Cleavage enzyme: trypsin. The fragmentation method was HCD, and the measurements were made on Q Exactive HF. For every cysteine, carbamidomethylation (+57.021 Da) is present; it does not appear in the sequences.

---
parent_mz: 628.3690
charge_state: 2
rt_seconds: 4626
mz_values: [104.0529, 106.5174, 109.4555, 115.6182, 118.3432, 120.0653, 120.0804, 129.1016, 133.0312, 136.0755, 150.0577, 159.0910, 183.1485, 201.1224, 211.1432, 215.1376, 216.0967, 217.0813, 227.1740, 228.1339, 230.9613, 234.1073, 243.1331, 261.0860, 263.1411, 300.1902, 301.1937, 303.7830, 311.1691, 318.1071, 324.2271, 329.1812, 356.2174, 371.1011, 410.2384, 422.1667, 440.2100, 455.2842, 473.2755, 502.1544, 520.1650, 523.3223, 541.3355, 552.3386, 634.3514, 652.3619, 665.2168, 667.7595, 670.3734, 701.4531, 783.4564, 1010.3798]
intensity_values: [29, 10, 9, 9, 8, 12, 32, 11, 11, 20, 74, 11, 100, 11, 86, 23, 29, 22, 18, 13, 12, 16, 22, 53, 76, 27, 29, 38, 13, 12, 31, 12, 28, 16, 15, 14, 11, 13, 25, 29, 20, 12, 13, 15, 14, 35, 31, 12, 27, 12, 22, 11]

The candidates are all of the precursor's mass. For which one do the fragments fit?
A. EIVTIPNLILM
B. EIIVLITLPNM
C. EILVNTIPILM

Best fit: C
Compare the matched b and y ions: 3 for A, 4 for B and 8 for C.

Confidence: 99%
Fragment annotation: 104.05 -> immonium M, 150.06 -> y1, 215.14 -> a2, 243.13 -> b2, 263.14 -> y2, 311.17 -> internal-NTI-H2O, 324.23 -> internal-IPI, 329.18 -> internal-NTI, 356.22 -> b3, 455.28 -> b4, 473.28 -> y4, 652.36 -> b6-H2O, 670.37 -> b6, 783.46 -> b7